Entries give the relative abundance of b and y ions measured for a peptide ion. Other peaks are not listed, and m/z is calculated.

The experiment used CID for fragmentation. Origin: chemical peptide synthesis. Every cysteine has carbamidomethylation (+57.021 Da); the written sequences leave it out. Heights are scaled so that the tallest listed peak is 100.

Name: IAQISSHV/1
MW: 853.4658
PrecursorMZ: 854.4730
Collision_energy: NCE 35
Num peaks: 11
255.15 11 y2
313.19 4 b3
342.18 12 y3
426.27 4 b4
429.21 31 y4
513.30 4 b5
542.29 21 y5
600.34 7 b6
670.35 2 y6
737.39 100 b7
741.39 3 y7

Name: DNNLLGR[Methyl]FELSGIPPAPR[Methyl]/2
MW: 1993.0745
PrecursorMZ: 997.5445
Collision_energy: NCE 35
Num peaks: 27
286.19 1 y2
454.28 1 y4
457.20 1 b4
525.80 2 y10^2
551.33 19 y5
593.81 1 b10^2
664.41 1 y6
712.90 2 y13^2
721.44 6 y7
769.45 2 y14^2
797.43 2 b7
808.47 5 y8
825.99 3 y15^2
883.01 4 y16^2
903.48 3 b17^2
921.55 18 y9
940.03 100 y17^2
944.49 4 b8
1050.59 5 y10
1073.54 9 b9
1186.62 1 b10
1197.66 11 y11
1273.65 2 b11
1330.68 4 b12
1443.76 33 b13
1537.88 1 y14
1708.90 6 b16

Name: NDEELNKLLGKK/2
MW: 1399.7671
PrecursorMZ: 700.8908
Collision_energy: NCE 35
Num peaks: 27
230.08 2 b2
275.21 2 y2
332.23 1 y3
343.75 13 y6^2
359.12 33 b3
400.77 3 y7^2
422.20 1 b7^2
445.31 2 y4
457.31 5 y8^2
488.16 70 b4
521.83 7 y9^2
535.28 4 b9^2
558.40 4 y5
563.79 11 b10^2
586.36 82 y10^2
601.25 55 b5
627.84 23 b11^2
643.87 100 y11^2
686.49 9 y6
715.29 2 b6
800.54 83 y7
843.38 3 b7
913.62 29 y8
1042.66 23 y9
1126.57 9 b10
1171.70 2 y10
1254.67 45 b11

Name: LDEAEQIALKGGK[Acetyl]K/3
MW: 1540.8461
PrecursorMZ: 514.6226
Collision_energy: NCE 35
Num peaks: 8
229.12 11 b2
358.16 3 b3
429.20 1 b4
492.81 3 y9^2
557.33 11 y10^2
592.85 19 y11^2
657.37 100 y12^2
714.89 62 y13^2

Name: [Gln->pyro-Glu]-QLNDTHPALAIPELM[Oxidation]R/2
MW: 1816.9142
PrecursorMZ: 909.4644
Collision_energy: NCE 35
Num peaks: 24
435.24 4 y3
454.19 1 b4
555.24 10 b5
564.28 2 y4
632.35 3 y11^2
661.33 52 y5
682.87 15 y12^2
692.30 46 b6
740.38 1 y13^2
774.42 17 y6
789.35 2 b7
797.41 2 y14^2
845.45 19 y7
860.39 11 b8
958.54 8 y8
973.47 19 b9
1029.58 6 y9
1044.51 27 b10
1126.63 100 y10
1157.59 57 b11
1263.69 3 y11
1383.69 4 b13
1496.77 1 b14
1643.81 1 b15

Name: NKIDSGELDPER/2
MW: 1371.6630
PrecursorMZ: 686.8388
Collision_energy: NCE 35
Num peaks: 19
304.16 1 y2
356.23 4 b3
401.21 100 y3
471.26 11 b4
516.24 12 y4
558.29 5 b5
565.77 1 y10^2
599.78 2 b11^2
615.31 2 b6
629.33 16 y5
629.82 18 y11^2
744.35 6 b7
758.37 4 y6
815.39 15 y7
857.44 7 b8
902.42 34 y8
972.46 80 b9
1017.45 43 y9
1198.56 5 b11

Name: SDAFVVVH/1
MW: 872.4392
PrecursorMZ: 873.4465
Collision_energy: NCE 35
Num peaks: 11
255.15 7 y2
274.10 1 b3
354.21 13 y3
421.17 2 b4
453.28 6 y4
520.24 31 b5
600.35 6 y5
619.31 100 b6
671.39 48 y6
718.38 61 b7
786.41 5 y7

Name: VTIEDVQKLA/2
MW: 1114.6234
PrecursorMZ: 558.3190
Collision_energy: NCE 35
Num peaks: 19
201.12 5 b2
203.14 10 y2
314.21 10 b3
331.23 2 y3
337.20 1 y6^2
401.72 3 y7^2
443.25 12 b4
457.25 72 b8^2
458.26 8 y8^2
459.29 8 y4
508.78 4 y9^2
513.80 100 b9^2
558.36 5 y5
657.35 6 b6
673.39 4 y6
785.40 6 b7
913.50 42 b8
915.51 11 y8
1016.56 3 y9

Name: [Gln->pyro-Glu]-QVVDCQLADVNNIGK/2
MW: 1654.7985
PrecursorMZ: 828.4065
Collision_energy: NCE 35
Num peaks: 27
310.18 5 b3
317.22 9 y3
415.72 3 y8^2
425.20 13 b4
431.26 14 y4
472.26 4 y9^2
536.29 2 y10^2
545.30 75 y5
585.23 26 b5
616.31 16 y11^2
644.37 43 y6
673.82 45 y12^2
713.29 42 b6
723.36 29 y13^2
759.40 100 y7
772.89 7 y14^2
897.41 73 b8
943.52 31 y9
1012.44 23 b9
1071.58 10 y10
1111.51 45 b10
1225.55 4 b11
1231.61 2 y11
1339.59 6 b12
1346.64 2 y12
1452.68 35 b13
1509.70 6 b14

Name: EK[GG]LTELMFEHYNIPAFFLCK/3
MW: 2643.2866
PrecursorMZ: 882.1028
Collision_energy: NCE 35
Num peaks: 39
307.14 8 y2
372.19 4 b2
420.23 10 y3
441.73 13 y7^2
485.27 6 b3
498.27 1 y8^2
567.30 10 y4
586.32 3 b4
636.83 4 y10^2
686.83 2 b10^2
705.36 24 y11^2
714.36 10 y5
715.36 7 b5
768.36 8 b11^2
769.88 9 y12^2
785.40 9 y6
825.39 7 b12^2
828.45 4 b6
843.41 30 y13^2
882.45 4 y7
908.93 16 y14^2
930.45 1 b14^2
959.49 4 b7
965.47 53 y15^2
995.54 11 y8
1029.99 12 y16^2
1039.51 4 b16^2
1080.52 88 y17^2
1106.56 1 b8
1109.58 17 y9
1113.04 4 b17^2
1137.06 100 y18^2
1169.58 2 b18^2
1235.60 3 b9
1249.60 2 b19^2
1258.13 3 y19^2
1272.64 11 y10
1372.66 1 b10
1409.70 3 y11

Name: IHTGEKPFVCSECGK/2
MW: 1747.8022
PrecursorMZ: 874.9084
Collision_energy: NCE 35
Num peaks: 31
251.15 7 b2
352.20 8 b3
364.16 9 y3
409.22 1 b4
493.21 3 y4
538.26 21 b5
580.24 9 y5
606.28 2 y10^2
666.36 27 b6
670.80 2 y11^2
693.33 3 b12^2
699.31 2 y12^2
740.27 31 y6
749.84 62 y13^2
763.41 1 b7
773.34 6 b13^2
801.86 13 b14^2
818.37 34 y14^2
839.34 14 y7
910.48 5 b8
986.41 4 y8
1009.55 18 b9
1083.46 100 y9
1169.58 7 b10
1211.55 23 y10
1256.61 2 b11
1340.60 4 y11
1385.65 12 b12
1397.62 23 y12
1498.67 27 y13
1545.68 2 b13

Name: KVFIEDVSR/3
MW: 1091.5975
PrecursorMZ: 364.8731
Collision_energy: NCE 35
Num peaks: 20
131.58 1 y2^2
175.12 11 y1
181.11 9 y3^2
228.17 11 b2
238.63 37 y4^2
244.67 5 b4^2
262.15 69 y2
303.15 14 y5^2
309.19 100 b5^2
361.22 3 y3
375.24 13 b3
416.23 30 b7^2
433.22 5 y7^2
459.75 4 b8^2
476.25 98 y4
482.76 1 y8^2
488.32 60 b4
605.29 4 y5
617.37 24 b5
732.39 19 b6

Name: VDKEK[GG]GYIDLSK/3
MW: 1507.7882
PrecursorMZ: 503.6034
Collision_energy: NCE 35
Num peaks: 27
147.11 1 y1
215.10 11 b2
234.14 2 y2
288.17 2 y5^2
343.20 4 b3
347.23 16 y3
357.69 26 b5^2
369.71 3 y6^2
386.20 5 b6^2
398.22 1 y7^2
462.26 25 y4
467.74 29 b7^2
472.24 6 b4
519.28 11 y8^2
524.28 12 b8^2
575.34 41 y5
581.79 18 b9^2
583.81 6 y9^2
638.33 3 b10^2
647.85 58 y10^2
681.85 4 b11^2
705.37 100 y11^2
714.38 4 b5
738.40 10 y6
771.40 3 b6
795.42 33 y7
934.46 2 b7